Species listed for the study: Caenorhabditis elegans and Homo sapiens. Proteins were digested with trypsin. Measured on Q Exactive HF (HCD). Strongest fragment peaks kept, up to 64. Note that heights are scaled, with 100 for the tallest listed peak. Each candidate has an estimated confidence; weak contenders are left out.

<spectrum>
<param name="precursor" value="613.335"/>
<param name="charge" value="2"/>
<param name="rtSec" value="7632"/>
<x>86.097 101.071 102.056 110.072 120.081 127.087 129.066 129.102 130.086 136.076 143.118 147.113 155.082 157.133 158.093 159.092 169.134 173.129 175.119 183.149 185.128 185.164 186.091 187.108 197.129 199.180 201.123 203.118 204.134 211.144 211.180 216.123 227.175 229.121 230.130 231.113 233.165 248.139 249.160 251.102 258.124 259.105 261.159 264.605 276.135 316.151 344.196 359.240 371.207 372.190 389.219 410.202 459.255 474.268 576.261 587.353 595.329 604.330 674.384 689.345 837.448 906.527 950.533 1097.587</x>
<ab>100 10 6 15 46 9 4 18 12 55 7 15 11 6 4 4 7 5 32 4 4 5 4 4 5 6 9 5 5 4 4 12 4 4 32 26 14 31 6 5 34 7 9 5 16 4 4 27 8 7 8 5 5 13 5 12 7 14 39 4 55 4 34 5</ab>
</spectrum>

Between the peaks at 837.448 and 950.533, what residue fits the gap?
Here the gap is 113.085, a match for leucine or isoleucine (L/I) with its residue mass of 113.084.

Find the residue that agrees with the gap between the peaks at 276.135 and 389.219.
Spacing 113.084 -> leucine or isoleucine (L/I), residue mass 113.084.

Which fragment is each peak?
86.097 → imm L/I
837.448 → y7
136.076 → imm Y
120.081 → imm F
674.384 → y6
950.533 → y8
258.124 → b2-H2O
175.119 → y1
248.139 → a2
359.240 → y3
276.135 → b2
233.165 → int FI-CO
604.330 → p-H2O(2+)
474.268 → y4
587.353 → y5
101.071 → a1
201.123 → int SI
261.159 → int FI
371.207 → b3-H2O
389.219 → b3
259.105 → b2-NH3
372.190 → b3-NH3
157.133 → int LA-CO
251.102 → int YS
173.129 → int SI-CO
185.128 → int LA
316.151 → int SID
158.093 → y1-NH3

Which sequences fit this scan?
QFIYSIDLAR
Estimated confidence: 0.99
Other possibilities: none

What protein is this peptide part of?
GDP-L-fucose synthase (ger-1, G5EER4, Caenorhabditis elegans), residues 210 to 219.